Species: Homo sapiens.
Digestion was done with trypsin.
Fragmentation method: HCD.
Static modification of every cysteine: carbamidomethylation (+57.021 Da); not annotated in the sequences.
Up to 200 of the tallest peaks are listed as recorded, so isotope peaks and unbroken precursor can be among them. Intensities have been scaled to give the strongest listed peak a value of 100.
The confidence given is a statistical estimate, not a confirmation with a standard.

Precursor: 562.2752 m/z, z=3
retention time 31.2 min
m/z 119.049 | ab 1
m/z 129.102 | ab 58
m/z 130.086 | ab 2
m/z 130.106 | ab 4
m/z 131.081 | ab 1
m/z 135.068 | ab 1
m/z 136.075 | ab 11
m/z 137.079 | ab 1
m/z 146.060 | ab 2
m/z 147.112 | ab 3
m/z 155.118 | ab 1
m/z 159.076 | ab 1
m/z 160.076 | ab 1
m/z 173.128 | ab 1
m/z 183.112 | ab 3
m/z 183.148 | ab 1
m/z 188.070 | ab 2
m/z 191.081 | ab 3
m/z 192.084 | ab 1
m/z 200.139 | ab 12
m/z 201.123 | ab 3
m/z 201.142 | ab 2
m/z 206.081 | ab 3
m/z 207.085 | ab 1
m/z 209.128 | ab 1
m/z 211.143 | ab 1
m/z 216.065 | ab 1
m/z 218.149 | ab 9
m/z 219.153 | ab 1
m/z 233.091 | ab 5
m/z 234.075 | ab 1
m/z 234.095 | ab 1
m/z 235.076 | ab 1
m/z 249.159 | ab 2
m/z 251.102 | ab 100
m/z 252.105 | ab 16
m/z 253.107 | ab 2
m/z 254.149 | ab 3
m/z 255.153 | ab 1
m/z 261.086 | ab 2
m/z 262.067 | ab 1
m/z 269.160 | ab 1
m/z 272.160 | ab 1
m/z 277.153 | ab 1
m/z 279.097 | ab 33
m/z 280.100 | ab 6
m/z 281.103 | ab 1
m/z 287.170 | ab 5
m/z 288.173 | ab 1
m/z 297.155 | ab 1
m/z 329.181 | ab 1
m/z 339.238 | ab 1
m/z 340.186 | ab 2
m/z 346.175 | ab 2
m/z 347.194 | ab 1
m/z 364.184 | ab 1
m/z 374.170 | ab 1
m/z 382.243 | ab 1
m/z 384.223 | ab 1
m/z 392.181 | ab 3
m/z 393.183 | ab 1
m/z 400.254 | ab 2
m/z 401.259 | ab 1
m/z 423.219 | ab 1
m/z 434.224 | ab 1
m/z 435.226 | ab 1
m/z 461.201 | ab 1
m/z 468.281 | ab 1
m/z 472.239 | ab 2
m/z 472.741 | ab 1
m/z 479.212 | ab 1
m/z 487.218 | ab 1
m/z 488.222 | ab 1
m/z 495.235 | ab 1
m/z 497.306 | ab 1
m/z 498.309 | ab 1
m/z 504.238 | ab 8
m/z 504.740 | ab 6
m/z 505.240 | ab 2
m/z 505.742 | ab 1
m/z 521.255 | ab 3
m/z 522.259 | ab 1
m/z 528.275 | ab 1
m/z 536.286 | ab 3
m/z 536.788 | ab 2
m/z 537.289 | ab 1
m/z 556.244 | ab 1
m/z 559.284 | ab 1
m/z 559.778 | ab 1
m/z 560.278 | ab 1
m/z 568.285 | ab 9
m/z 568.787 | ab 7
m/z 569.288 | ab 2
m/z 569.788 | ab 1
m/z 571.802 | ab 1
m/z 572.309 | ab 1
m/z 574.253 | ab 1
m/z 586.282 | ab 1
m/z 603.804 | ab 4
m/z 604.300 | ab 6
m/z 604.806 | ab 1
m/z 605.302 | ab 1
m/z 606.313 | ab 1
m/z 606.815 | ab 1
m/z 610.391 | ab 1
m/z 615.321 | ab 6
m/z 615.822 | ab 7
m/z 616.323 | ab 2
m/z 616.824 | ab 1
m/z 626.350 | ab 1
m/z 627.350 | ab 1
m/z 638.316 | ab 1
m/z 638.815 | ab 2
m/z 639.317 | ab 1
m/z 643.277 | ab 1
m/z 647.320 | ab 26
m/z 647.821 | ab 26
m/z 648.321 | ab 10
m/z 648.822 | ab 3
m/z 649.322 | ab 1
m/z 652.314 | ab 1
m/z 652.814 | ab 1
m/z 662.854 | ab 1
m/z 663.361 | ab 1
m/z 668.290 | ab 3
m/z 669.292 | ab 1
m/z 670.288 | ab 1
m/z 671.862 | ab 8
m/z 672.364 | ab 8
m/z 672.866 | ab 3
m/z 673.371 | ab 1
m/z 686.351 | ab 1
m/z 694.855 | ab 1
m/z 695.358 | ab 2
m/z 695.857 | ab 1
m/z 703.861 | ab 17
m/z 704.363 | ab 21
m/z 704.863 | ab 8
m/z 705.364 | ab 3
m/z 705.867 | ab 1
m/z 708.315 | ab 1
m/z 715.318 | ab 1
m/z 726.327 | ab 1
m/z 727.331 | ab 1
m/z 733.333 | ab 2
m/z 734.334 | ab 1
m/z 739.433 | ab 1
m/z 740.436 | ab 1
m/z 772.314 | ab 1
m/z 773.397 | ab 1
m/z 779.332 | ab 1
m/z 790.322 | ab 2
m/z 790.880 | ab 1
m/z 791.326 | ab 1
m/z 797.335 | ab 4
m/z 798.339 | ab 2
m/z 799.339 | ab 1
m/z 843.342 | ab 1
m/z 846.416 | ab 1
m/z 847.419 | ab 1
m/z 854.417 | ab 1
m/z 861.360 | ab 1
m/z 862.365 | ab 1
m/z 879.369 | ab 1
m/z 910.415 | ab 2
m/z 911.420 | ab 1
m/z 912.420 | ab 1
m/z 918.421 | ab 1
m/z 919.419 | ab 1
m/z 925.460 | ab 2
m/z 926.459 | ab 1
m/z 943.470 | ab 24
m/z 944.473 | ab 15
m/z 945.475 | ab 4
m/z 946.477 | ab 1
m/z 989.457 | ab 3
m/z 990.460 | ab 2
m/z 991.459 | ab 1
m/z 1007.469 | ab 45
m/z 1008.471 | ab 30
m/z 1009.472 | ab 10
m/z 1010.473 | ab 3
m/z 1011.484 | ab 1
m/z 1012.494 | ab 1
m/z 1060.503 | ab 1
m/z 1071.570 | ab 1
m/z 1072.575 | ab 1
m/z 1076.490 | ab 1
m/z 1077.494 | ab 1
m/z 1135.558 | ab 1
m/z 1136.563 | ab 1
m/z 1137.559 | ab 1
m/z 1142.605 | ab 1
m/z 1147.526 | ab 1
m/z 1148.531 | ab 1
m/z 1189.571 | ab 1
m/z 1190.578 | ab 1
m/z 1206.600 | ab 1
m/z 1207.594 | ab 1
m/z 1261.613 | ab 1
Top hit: DYISAKPLEM[Oxidation]SSEAK
Chance of being right: 99%
Not ruled out: none found
Modifications: oxidation on M10; Calculated monoisotopic mass: 1683.8026 Da; Precursor error: +0.7 ppm; Bond coverage: 13 of 14; Source protein: StAR-related lipid transfer protein 7, mitochondrial (STARD7, Q9NQZ5); Species: Homo sapiens; Residues whose order the peaks leave open: D1-Y2
Annotated peaks: 147.112 y1, 218.149 y2, 347.194 y3, 434.224 y4, 521.255 y5, 668.290 y6, 797.335 y7, 910.415 y8, 1007.469 y9, 504.238 y9 2+, 1135.558 y10, 568.285 y10 2+, 1206.600 y11, 603.804 y11 2+, 647.320 y12 2+, 703.861 y13 2+, 279.097 b2, 392.181 b3, 479.212 b4, 129.102 y1-H2O, 130.086 y1-NH3, 200.139 y2-H2O, 201.123 y2-NH3, 329.181 y3-H2O, 733.333 y7-CH4SO, 846.416 y8-CH4SO, 943.470 y9-CH4SO, 989.457 y9-H2O, 472.239 y9-CH4SO 2+, 495.235 y9-H2O 2+, 1071.570 y10-CH4SO, 536.286 y10-CH4SO 2+, 559.284 y10-H2O 2+, 1142.605 y11-CH4SO, 1189.571 y11-NH3, 571.802 y11-CH4SO 2+, 615.321 y12-CH4SO 2+, 638.316 y12-H2O 2+, 671.862 y13-CH4SO 2+, 694.855 y13-H2O 2+, 261.086 b2-H2O, 374.170 b3-H2O, 461.201 b4-H2O, 1147.526 b10-NH3, 251.102 a2, 364.184 a3, 131.081 internal SA-CO, 159.076 internal SA, 183.148 internal PL-CO, 211.143 internal PL, 235.076 internal M[Oxidation]S, 249.159 internal YI-CO, 254.149 internal ISA-H2O, 269.160 internal SAK-H2O, 272.160 internal ISA, 277.153 internal YI, 287.170 internal SAK, 339.238 internal KPL, 340.186 internal PLE, 384.223 internal SAKP, 400.254 internal ISAK, 435.226 internal YISA, 468.281 internal KPLE, 487.218 internal PLEM[Oxidation], 574.253 internal PLEM[Oxidation]S, 136.075 imm Y, 130.106 y1-H2O iso1, 137.079 imm Y iso1, 201.142 y2-H2O iso1, 219.153 y2 iso1, 252.105 a2 iso1, 253.107 a2 iso2, 255.153 internal ISA-H2O iso1, 280.100 b2 iso1, 281.103 b2 iso2, 288.173 internal SAK iso1, 393.183 b3 iso1, 401.259 internal ISAK iso1, 472.741 y9-CH4SO 2+ iso1, 488.222 internal PLEM[Oxidation] iso1, 504.740 y9 2+ iso1, 505.240 y9 2+ iso2, 505.742 y9 2+ iso3, 522.259 y5 iso1, 536.788 y10-CH4SO 2+ iso1, 537.289 y10-CH4SO 2+ iso2, 568.787 y10 2+ iso1, 569.288 y10 2+ iso2, 569.788 y10 2+ iso3, 572.309 y11-CH4SO 2+ iso1, 604.300 y11 2+ iso1, 604.806 y11 2+ iso2, 605.302 y11 2+ iso3, 615.822 y12-CH4SO 2+ iso1, 616.323 y12-CH4SO 2+ iso2, 616.824 y12-CH4SO 2+ iso3, 638.815 y12-H2O 2+ iso1, 639.317 y12-H2O 2+ iso2, 647.821 y12 2+ iso1, 648.321 y12 2+ iso2, 648.822 y12 2+ iso3, 669.292 y6 iso1, 672.364 y13-CH4SO 2+ iso1, 672.866 y13-CH4SO 2+ iso2, 673.371 y13-CH4SO 2+ iso3, 695.358 y13-H2O 2+ iso1, 695.857 y13-H2O 2+ iso2, 704.363 y13 2+ iso1, 704.863 y13 2+ iso2, 705.364 y13 2+ iso3, 734.334 y7-CH4SO iso1, 798.339 y7 iso1, 799.339 y7 iso2, 847.419 y8-CH4SO iso1, 911.420 y8 iso1, 912.420 y8 iso2, 944.473 y9-CH4SO iso1, 945.475 y9-CH4SO iso2, 946.477 y9-CH4SO iso3, 990.460 y9-H2O iso1, 991.459 y9-H2O iso2, 1008.471 y9 iso1, 1009.472 y9 iso2, 1010.473 y9 iso3, 1072.575 y10-CH4SO iso1, 1136.563 y10 iso1, 1137.559 y10 iso2, 1148.531 b10-NH3 iso1, 1190.578 y11-NH3 iso1, 1207.594 y11 iso1